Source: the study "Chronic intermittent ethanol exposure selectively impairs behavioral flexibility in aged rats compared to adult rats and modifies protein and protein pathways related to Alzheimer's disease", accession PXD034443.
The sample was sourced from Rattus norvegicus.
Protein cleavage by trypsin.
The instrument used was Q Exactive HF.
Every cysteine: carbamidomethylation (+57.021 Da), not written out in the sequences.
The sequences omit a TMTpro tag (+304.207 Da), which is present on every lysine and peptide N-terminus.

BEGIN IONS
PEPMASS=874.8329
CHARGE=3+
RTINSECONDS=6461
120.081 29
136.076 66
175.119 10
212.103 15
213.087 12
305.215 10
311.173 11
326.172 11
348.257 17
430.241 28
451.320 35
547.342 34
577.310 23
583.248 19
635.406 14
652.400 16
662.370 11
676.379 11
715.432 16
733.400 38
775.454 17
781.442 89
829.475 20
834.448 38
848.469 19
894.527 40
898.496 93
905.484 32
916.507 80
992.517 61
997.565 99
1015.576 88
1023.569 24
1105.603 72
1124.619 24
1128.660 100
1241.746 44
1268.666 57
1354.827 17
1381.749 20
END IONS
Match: ELPANSVLLIYLSATGVFPTGR
Est. probability: 0.99
Mods: only the fixed ones
Formula: C115[13C]7H197N27[15N]2O34
Intensity explained: 74%
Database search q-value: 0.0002
Protein match: Protein SCAI (Scai, A0A8I6GB80)
Location: 357-378
Species: Rattus norvegicus
Observed mass: 2621.477 Da
Residues whose order the peaks leave open: E1-L2, P3-A4, P19-G21
Identified fragments: 1128.66 -> b8, 997.57 -> b7-18, 898.50 -> b6-18, 1015.58 -> b7, 916.51 -> b6, 1105.60 -> y11, 136.08 -> imm Y, 992.52 -> y10, 1268.67 -> y12, 1241.75 -> b9, 733.40 -> y7, 834.45 -> y8, 547.34 -> b2, 905.48 -> y9, 120.08 -> imm F, 430.24 -> y4, 577.31 -> y5, 829.48 -> b5, 1381.75 -> y13, 1354.83 -> b10, 715.43 -> b4, 676.38 -> y6, 175.12 -> y1, 305.22 -> whole tag